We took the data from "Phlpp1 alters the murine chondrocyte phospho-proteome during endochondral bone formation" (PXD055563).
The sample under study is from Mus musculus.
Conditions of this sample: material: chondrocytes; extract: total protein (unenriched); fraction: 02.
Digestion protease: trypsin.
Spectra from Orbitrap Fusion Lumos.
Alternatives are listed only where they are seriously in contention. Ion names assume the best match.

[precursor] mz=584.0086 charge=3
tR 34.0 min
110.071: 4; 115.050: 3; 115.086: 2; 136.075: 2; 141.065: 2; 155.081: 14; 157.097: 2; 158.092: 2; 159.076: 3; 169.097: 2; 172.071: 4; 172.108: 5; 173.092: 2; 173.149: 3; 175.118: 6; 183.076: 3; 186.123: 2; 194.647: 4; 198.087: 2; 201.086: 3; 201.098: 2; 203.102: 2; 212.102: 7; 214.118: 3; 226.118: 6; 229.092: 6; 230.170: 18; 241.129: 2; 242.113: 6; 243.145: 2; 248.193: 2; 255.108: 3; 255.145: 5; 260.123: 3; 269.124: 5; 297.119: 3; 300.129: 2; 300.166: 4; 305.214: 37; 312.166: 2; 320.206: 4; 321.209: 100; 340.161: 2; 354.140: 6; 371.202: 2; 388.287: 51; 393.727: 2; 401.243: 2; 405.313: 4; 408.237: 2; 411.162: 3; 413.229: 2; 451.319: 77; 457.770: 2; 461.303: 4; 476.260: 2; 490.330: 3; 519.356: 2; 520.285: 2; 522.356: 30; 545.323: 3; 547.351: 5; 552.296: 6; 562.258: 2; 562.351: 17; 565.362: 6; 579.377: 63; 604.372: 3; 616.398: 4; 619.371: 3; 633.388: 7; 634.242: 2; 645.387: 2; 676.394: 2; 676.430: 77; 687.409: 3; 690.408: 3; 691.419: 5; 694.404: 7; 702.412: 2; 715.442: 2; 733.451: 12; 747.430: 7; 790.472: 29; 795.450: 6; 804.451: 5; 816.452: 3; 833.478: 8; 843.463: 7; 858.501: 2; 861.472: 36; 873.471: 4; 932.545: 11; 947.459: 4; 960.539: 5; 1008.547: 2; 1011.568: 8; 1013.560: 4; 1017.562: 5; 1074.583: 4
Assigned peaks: 115.050 is int GG, 155.081 is int GP, 157.097 is int GV, 172.071 is int GGG, 173.092 is int EA-CO, 183.076 is int EA-H2O, 201.086 is int EA, 212.102 is int GGP, 214.118 is int GGV, 226.118 is int PGA, 229.092 is int GGGG, 269.124 is int GGPG, 305.214 is intact tag, 393.727 is b6-H2O++, 405.313 is a1, 451.319 is y1, 522.356 is y2, 545.323 is b2-NH3, 562.351 is b2, 579.377 is y3, 633.388 is b3, 676.430 is y4, 690.408 is b4, 733.451 is y5, 747.430 is b5, 790.472 is y6, 804.451 is b6, 833.478 is a7, 843.463 is b7-H2O, 861.472 is b7, 932.545 is a8, 960.539 is b8, 1017.562 is b9, 1074.583 is b10
Peptide call: K[+304.2071]EAGGGGVGGPGAK[+304.2071]
Posterior probability: 0.98
Competing matches: none in contention
Chemical formula: C63[13C]14H130N18[15N]4O23
Calculated mass: 1749.0030 Da
Precursor error: +0.5 ppm
Matched intensity: 57%
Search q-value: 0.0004